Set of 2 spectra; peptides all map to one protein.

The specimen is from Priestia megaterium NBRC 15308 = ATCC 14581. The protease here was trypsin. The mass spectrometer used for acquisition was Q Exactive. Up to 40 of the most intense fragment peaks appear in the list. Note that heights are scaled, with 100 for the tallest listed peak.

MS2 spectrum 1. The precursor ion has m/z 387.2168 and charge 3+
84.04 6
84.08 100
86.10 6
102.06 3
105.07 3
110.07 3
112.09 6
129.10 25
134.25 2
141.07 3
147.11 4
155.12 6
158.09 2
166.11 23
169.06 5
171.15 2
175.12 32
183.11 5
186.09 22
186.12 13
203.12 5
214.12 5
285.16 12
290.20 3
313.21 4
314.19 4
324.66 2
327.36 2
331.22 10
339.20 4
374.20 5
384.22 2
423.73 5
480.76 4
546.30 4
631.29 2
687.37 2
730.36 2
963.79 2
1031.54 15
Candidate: KANVVMADRR
P(correct): 0.99
Alternative assignments: none
Fragment assignments:
84.04 6 unknown
84.08 100 imm(K-NH3)
86.10 6 unknown
102.06 3 unknown
105.07 3 unknown
110.07 3 unknown
112.09 6 imm(R-NH3)
129.10 25 unknown
134.25 2 unknown
141.07 3 unknown
147.11 4 unknown
155.12 6 unknown
158.09 2 y1-NH3
166.11 23 y2 2+
169.06 5 unknown
171.15 2 unknown
175.12 32 y1
183.11 5 b2-NH3
186.09 22 unknown
186.12 13 unknown
203.12 5 unknown
214.12 5 unknown
285.16 12 internal ANV
290.20 3 unknown
313.21 4 unknown
314.19 4 y2-NH3
324.66 2 y5 2+
327.36 2 unknown
331.22 10 y2
339.20 4 unknown
374.20 5 y6 2+
384.22 2 internal ANVV
423.73 5 y7 2+
480.76 4 y8 2+
546.30 4 unknown
631.29 2 y5-NH3
687.37 2 unknown
730.36 2 y6-NH3
963.79 2 unknown
1031.54 15 y9

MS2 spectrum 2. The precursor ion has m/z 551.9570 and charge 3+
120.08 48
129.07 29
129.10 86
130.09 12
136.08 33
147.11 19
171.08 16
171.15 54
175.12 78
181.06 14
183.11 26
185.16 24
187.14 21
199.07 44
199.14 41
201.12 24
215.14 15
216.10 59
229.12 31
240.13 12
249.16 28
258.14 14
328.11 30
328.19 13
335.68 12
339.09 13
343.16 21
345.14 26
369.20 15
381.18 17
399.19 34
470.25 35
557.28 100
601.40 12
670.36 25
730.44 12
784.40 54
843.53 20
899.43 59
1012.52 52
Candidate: TNEVVVLDNLSTGHR
P(correct): 0.99
Alternative assignments: none
Fragment assignments:
120.08 48 unknown
129.07 29 unknown
129.10 86 unknown
130.09 12 unknown
136.08 33 unknown
147.11 19 unknown
171.08 16 unknown
171.15 54 internal VV-CO
175.12 78 y1
181.06 14 unknown
183.11 26 internal LS-H2O
185.16 24 unknown
187.14 21 unknown
199.07 44 b2-NH3
199.14 41 internal VV
201.12 24 internal LS
215.14 15 unknown
216.10 59 b2
229.12 31 internal EV
240.13 12 unknown
249.16 28 unknown
258.14 14 unknown
328.11 30 b3-NH3
328.19 13 internal EVV
335.68 12 unknown
339.09 13 unknown
343.16 21 internal NEV
345.14 26 b3
369.20 15 y3
381.18 17 unknown
399.19 34 unknown
470.25 35 y4
557.28 100 y5
601.40 12 unknown
670.36 25 y6
730.44 12 unknown
784.40 54 y7
843.53 20 unknown
899.43 59 y8
1012.52 52 y9

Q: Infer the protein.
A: UDP-glucose 4-epimerase (galE, A0A0B6AHJ5).

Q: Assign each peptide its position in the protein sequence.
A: TNEVVVLDNLSTGHR (22-36), KANVVMADRR (272-281).

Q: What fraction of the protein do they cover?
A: 8% coverage, from 25 of 326 residues.